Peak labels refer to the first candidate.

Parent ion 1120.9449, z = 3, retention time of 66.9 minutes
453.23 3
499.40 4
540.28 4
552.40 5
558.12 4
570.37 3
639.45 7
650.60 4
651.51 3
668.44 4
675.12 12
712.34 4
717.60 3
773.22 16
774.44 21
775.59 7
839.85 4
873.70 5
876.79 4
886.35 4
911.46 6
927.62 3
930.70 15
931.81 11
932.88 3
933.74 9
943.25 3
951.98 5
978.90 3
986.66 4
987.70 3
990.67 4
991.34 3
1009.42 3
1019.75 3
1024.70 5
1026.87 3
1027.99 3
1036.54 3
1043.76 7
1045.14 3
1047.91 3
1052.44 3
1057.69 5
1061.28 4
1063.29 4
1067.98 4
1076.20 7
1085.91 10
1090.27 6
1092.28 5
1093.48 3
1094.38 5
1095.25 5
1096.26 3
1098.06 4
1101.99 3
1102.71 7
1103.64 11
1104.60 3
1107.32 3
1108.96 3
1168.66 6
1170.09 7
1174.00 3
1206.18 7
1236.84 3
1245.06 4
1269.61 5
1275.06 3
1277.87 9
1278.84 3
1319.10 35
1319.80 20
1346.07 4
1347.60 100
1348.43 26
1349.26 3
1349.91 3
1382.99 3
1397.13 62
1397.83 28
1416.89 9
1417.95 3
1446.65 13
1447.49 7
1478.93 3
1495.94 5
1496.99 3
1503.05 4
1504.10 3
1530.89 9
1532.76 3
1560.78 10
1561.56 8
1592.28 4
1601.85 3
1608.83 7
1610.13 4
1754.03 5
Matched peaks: 499.40 [y4] | 717.60 [y6 +FA] | 774.44 [y7 +G] | 873.70 [y8 +V] | 930.70 [y9 +G] | 1043.76 [y10 +L] | 1277.87 [y12 +YA] | 675.12 [y13++ +A] | 773.22 [y15++ +PV] | 933.74 [y18++ +IGC[+47.9847]] | 1092.28 [y21++ +GFI] | 1319.10 [y25++] | 1347.60 [y26++ +G] | 1397.13 [y27++ +V] | 1446.65 [y28++ +V] | 1503.05 [y29++ +L] | 1560.78 [y30++ +D] | 668.44 [b6] | 1382.99 [b13] | 1495.94 [b14 +I] | 1478.93 [b14-NH3] | 775.59 [y7 iso1] | 931.81 [y9 iso1] | 1278.84 [y12 iso1] | 1496.99 [b14 iso1]
Plausible peptides:
1. QIDLVVGPEARGFIIGC[+47.9847]PVAYALGVGFAPVRK: 85%
Modified residues: trioxidation on C17
Theoretical neutral mass: 3359.8064 Da
Source protein: Adenine phosphoribosyltransferase (apt, O34443)
Position in protein: 48-79
Neutral mass: 3359.813 Da
Order taken from the database: Q1-I2, P8-R11, G12-F13, I15-C17, P18-V19, Y21-A22, F27-A28, P29-K32

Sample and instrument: The sample comes from Bacillus subtilis subsp. subtilis str. 168. Sample details: strain: 168 trp+; material: cells (intracellular proteins); extract: Lys-C digest; method: LTQ Orbitrap Elite, CID. Tandem mass spectra were obtained by CID. Fragment m/z values are accurate only to about 0.5.